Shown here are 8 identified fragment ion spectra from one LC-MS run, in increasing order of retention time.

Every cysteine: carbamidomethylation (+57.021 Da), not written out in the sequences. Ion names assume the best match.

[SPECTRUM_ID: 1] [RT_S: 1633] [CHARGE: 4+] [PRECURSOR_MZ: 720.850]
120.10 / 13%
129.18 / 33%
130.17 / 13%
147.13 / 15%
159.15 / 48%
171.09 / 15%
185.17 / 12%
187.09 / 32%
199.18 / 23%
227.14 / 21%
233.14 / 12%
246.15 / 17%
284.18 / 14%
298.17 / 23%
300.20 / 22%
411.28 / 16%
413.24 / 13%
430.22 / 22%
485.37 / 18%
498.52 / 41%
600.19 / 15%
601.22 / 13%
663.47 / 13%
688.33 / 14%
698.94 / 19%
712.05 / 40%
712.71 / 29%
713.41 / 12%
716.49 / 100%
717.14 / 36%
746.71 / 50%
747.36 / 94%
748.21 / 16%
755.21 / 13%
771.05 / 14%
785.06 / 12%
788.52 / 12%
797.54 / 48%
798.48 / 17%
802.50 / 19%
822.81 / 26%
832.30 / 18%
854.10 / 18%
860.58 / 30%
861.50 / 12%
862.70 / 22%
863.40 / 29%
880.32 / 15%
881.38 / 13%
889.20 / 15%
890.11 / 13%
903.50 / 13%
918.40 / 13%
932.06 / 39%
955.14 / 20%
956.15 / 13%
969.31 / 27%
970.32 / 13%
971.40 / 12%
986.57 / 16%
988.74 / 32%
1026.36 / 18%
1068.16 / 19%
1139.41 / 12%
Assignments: 147.13 [y(1)]; 430.22 [y(3)]; 832.30 [y(6)]; 969.31 [y(7)]; 485.37 [y(7)++]; 747.36 [y(12)++]; 498.52 [y(12)+++]; 797.54 [y(13)++]; 863.40 [y(14)++]; 955.14 [y(16)++]; 1068.16 [y(18)++]; 755.21 [y(19)+++]; 889.20 [y(22)+++]; 918.40 [y(23)+++]; 129.18 [y(1)-H2O]; 600.19 [b(5)-H2O]; 1026.36 [b(9)-NH3]; 413.24 [y(3)-NH3 or b(7)-H2O++]; 716.49 [parent-H2O++++]; 159.15 [imm(W)]; 970.32 [y(7) 13C]
Possible sequences:
1. QSSWEKPEALMTPAELLHNQCPWK (prob. 99%)
Modified residues: only the fixed ones; Residues the ladder does not order: S3-E5, P7-E8, A9-L10, P13-L17, N19-C21, P22-W23

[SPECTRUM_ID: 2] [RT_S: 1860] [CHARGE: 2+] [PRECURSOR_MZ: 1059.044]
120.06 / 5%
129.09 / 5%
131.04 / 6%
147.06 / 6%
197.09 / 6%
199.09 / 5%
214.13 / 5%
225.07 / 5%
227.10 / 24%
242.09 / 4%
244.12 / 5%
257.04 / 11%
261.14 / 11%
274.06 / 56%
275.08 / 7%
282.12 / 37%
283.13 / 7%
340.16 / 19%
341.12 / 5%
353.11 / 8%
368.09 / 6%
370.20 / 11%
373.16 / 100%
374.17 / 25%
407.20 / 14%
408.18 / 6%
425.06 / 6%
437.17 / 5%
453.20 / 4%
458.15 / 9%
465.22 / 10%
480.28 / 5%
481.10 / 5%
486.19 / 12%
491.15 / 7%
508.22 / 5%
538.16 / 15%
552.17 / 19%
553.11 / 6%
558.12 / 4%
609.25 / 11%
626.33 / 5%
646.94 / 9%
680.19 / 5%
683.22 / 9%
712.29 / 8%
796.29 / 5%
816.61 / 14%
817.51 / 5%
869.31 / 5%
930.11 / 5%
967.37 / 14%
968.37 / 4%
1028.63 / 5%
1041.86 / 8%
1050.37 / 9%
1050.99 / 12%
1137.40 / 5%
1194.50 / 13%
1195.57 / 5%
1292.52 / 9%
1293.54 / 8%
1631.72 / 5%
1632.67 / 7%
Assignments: 147.06 [y(1)]; 407.20 [y(3)]; 508.22 [y(4)]; 1292.52 [y(11)]; 646.94 [y(11)++]; 1631.72 [y(14)]; 816.61 [y(14)++]; 274.06 [b(2)]; 373.16 [b(3)]; 486.19 [b(4)]; 712.29 [b(6)]; 1137.40 [b(10)]; 129.09 [y(1)-H2O]; 491.15 [y(4)-NH3]; 257.04 [b(2)-NH3]; 458.15 [a(4)]; 1050.99 [parent-NH3++]; 374.17 [b(3) 13C]; 1293.54 [y(11) 13C]
Possible sequences:
1. LCVIPEIPTNNMNLTPYK (prob. 98%)
Modified residues: only the fixed ones; Residues the ladder does not order: L1-C2, P5-E6, P8-N10, N11-L14, P16-Y17

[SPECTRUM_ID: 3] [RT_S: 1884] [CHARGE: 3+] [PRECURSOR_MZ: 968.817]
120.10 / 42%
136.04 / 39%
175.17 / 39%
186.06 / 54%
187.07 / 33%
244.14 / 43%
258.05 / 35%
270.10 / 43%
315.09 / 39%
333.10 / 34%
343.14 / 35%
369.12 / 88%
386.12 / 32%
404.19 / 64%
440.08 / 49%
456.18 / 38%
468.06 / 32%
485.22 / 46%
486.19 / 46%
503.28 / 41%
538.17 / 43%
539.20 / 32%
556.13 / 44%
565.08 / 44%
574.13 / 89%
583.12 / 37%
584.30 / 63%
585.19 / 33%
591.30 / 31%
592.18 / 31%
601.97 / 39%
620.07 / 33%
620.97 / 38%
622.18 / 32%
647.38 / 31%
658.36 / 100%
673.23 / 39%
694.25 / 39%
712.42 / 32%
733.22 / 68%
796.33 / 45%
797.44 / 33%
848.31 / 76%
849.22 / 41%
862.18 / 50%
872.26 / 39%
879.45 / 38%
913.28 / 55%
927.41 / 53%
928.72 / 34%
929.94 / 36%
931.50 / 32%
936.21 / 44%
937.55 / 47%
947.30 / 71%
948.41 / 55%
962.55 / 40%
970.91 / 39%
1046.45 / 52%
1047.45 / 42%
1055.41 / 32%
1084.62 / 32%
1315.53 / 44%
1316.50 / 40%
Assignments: 620.07 [y(5)]; 733.22 [y(6)]; 848.31 [y(7)]; 947.30 [y(8)]; 1046.45 [y(9)]; 1315.53 [y(12)]; 333.10 [b(4)]; 404.19 [b(5)]; 694.25 [b(16)++]; 929.94 [b(21)++]; 315.09 [b(4)-H2O]; 386.12 [b(5)-H2O]; 849.22 [y(7) 13C]; 948.41 [y(8) 13C]; 1047.45 [y(9) 13C]; 1316.50 [y(12) 13C]
Possible sequences:
1. SSSAASTPTATLAGLATTPTAVVDLNDDEK (prob. 90%)
Modified residues: none; Residues the ladder does not order: S1-A4, S6-A16, P19-A21, N26-K30

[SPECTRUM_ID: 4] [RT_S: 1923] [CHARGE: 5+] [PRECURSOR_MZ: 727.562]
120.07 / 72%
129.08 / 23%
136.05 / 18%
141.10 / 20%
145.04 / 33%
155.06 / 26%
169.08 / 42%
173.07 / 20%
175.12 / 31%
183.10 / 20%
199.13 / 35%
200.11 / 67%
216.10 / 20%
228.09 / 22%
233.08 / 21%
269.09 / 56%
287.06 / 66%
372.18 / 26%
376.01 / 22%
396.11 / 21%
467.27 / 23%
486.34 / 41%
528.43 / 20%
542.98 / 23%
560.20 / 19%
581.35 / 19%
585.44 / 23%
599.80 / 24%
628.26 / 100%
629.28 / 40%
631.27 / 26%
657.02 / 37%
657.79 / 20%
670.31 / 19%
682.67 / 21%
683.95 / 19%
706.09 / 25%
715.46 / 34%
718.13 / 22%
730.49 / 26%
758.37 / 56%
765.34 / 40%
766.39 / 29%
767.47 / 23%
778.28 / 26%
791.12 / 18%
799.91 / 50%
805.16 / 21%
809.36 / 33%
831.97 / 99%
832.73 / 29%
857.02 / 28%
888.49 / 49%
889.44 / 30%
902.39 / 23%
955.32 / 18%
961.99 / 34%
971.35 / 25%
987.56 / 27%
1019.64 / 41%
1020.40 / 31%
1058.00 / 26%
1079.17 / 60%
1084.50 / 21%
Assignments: 175.12 [y(1)]; 628.26 [y(5)]; 765.34 [y(6)]; 902.39 [y(7)]; 758.37 [y(12)++]; 831.97 [y(13)++]; 888.49 [y(14)++]; 961.99 [y(15)++]; 1019.64 [y(16)++]; 1079.17 [y(27)+++]; 173.07 [b(2)]; 287.06 [b(3)]; 155.06 [b(2)-H2O]; 269.09 [b(3)-H2O]; 778.28 [b(8)-NH3]; 145.04 [a(2)]; 372.18 [a(4)]; 120.07 [imm(F)]; 136.05 [imm(Y)]; 629.28 [y(5) 13C]
Possible sequences:
1. ATNIPAVQANKFDIIDFLFSM[Oxidation]SEYHHPENIR (prob. 90%)
Modified residues: oxidation on M21; Residues the ladder does not order: A1-T2, P5-I15, S20-Y24, P27-I30

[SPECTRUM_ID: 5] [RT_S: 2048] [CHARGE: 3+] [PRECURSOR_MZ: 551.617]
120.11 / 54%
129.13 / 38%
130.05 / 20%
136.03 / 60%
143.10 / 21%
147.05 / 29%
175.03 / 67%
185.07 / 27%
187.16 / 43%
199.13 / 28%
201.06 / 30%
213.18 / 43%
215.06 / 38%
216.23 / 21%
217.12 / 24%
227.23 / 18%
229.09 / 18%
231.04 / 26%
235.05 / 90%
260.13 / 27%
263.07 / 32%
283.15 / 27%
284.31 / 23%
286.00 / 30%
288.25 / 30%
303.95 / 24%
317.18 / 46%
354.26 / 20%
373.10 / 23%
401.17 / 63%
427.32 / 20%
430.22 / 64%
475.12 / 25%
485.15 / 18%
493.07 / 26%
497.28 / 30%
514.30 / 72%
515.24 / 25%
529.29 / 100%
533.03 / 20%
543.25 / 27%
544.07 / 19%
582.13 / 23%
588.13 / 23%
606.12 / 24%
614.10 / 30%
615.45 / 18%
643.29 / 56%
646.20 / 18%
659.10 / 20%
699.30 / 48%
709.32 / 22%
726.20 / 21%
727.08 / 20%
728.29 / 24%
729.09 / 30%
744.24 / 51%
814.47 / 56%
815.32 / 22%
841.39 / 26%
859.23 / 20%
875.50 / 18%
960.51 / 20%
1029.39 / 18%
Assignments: 175.03 [y(1)]; 288.25 [y(2)]; 401.17 [y(3)]; 201.06 [y(3)++]; 514.30 [y(4)]; 643.29 [y(5)]; 744.24 [y(6)]; 430.22 [y(7)++]; 960.51 [y(8)]; 263.07 [b(2)]; 493.07 [b(4)]; 606.12 [b(5)]; 841.39 [y(7)-H2O]; 475.12 [b(4)-H2O]; 588.13 [b(5)-H2O]; 235.05 [a(2)]; 120.11 [imm(F)]; 515.24 [y(4) 13C]
Possible sequences:
1. DFETLSTDTELLLR (prob. 99%)
Modified residues: none; Residues the ladder does not order: D1-F2, E3-T4

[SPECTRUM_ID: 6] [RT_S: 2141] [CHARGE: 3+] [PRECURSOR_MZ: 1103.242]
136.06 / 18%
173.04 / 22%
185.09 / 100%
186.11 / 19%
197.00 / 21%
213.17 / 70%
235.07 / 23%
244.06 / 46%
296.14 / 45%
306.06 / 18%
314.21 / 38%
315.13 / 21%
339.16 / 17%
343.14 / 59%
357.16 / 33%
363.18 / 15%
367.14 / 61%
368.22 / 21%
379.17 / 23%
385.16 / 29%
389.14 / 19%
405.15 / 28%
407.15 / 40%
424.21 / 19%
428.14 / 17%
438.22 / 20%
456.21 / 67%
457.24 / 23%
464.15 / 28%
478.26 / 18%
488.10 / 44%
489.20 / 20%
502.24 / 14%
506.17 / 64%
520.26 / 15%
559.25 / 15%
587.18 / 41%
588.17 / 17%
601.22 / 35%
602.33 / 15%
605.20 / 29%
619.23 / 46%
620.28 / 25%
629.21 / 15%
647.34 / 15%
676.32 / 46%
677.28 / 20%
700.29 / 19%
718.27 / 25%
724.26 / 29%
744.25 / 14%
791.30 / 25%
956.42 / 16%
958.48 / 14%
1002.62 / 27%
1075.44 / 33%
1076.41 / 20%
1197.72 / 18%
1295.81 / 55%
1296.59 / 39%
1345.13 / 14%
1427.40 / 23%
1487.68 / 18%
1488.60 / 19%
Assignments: 363.18 [y(3)]; 464.15 [y(4)]; 676.32 [y(6)]; 791.30 [y(7)]; 1075.44 [y(10)]; 1487.68 [y(14)]; 744.25 [y(14)++]; 1002.62 [y(18)++]; 1197.72 [y(21)++]; 1295.81 [y(23)++]; 1345.13 [y(24)++]; 213.17 [b(2)]; 314.21 [b(3)]; 385.16 [b(4)]; 456.21 [b(5)]; 619.23 [b(6)]; 718.27 [b(7)]; 296.14 [b(3)-H2O]; 367.14 [b(4)-H2O]; 438.22 [b(5)-H2O]; 601.22 [b(6)-H2O]; 700.29 [b(7)-H2O]; 185.09 [a(2)]; 357.16 [a(4)]; 136.06 [imm(Y)]; 368.22 [b(4)-H2O 13C]; 457.24 [b(5) 13C]; 602.33 [b(6)-H2O 13C]; 677.28 [y(6) 13C]; 1076.41 [y(10) 13C]
Possible sequences:
1. VITAAYVPVINYHTMFPDSINAVDLVTSTR (prob. 90%)
Modified residues: none; Residues the ladder does not order: V1-I2, P8-V9, I10-Y12, H13-F16, P17-I20, N21-V23, L25-V26, S28-R30

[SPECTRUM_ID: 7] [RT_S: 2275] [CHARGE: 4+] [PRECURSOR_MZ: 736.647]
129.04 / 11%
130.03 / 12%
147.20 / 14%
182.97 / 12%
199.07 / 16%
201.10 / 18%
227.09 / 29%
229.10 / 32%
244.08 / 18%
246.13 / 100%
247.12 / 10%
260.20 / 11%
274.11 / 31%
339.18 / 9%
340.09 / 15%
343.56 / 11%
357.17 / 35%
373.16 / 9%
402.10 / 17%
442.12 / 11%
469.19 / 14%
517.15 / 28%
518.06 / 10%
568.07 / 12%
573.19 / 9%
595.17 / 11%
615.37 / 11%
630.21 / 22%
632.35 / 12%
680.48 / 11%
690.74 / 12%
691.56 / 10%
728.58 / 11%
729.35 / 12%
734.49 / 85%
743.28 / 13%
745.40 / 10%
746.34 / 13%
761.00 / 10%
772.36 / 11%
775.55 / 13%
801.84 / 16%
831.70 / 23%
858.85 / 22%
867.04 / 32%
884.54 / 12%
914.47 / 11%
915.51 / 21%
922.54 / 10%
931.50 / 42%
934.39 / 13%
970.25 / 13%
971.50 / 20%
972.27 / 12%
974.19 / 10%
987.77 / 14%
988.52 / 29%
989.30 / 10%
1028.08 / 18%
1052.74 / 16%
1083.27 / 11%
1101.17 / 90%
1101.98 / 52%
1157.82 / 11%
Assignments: 147.20 [y(1)]; 260.20 [y(2)]; 373.16 [y(3)]; 746.34 [y(6)]; 831.70 [y(15)++]; 867.04 [y(16)++]; 931.50 [y(17)++]; 988.52 [y(18)++]; 1052.74 [y(19)++]; 1101.17 [y(20)++]; 734.49 [y(20)+++]; 1157.82 [y(21)++]; 772.36 [y(21)+++]; 274.11 [b(2)]; 402.10 [b(3)]; 517.15 [b(4)]; 630.21 [b(5)]; 743.28 [b(6)]; 129.04 [y(1)-H2O]; 130.03 [y(1)-NH3]; 469.19 [y(4)-NH3]; 246.13 [a(2)]; 518.06 [b(4) 13C]
Possible sequences:
1. CIQDILPELEAGSHPEALSHFLLLLK (prob. 99%)
Modified residues: only the fixed ones; Residues the ladder does not order: C1-I2, G12-H20, F21-L23

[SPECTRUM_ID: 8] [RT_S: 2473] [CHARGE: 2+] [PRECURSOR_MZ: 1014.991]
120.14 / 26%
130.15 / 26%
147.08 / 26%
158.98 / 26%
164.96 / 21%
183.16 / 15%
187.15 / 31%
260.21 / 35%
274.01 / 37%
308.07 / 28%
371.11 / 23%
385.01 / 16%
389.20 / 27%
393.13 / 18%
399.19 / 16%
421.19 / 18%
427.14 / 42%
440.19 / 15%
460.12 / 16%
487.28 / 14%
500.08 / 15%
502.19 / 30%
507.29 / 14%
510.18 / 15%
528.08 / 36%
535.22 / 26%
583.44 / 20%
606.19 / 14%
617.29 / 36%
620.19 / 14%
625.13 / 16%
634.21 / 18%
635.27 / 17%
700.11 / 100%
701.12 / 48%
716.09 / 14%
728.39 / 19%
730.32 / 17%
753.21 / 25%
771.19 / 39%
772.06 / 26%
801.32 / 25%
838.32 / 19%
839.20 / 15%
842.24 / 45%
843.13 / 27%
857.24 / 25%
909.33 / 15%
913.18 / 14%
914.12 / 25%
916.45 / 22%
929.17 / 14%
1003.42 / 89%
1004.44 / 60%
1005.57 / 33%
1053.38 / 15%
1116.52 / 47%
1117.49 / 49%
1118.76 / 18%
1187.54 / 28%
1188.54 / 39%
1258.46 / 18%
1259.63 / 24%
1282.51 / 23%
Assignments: 147.08 [y(1)]; 260.21 [y(2)]; 389.20 [y(3)]; 502.19 [y(4)]; 617.29 [y(5)]; 730.32 [y(6)]; 801.32 [y(7)]; 916.45 [y(8)]; 1003.42 [y(9)]; 1116.52 [y(10)]; 1187.54 [y(11)]; 1258.46 [y(12)]; 427.14 [b(3)]; 528.08 [b(4)]; 700.11 [b(6)]; 771.19 [b(7)]; 842.24 [b(8)]; 913.18 [b(9)]; 371.11 [y(3)-H2O]; 510.18 [b(4)-H2O]; 625.13 [b(5)-H2O]; 753.21 [b(7)-H2O]; 1282.51 [b(13)-NH3]; 399.19 [a(3)]; 500.08 [a(4)]; 158.98 [imm(W)]; 701.12 [b(6) 13C]; 843.13 [b(8) 13C]; 1004.44 [y(9) 13C]
Possible sequences:
1. [Gln->pyro-Glu]-QEWTDGAAALSDALDLEIK (prob. 99%)
Modified residues: cyclisation to pyroglutamate on the N-terminus; Residues the ladder does not order: Q1-W3, D5-G6

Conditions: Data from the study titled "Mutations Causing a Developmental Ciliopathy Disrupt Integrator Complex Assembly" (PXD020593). Species in the dataset: Drosophila melanogaster and Homo sapiens. Digestion protease: trypsin. Tandem mass spectra were obtained on Orbitrap Fusion. Low-resolution MS/MS; allow 0.5 m/z on fragment masses.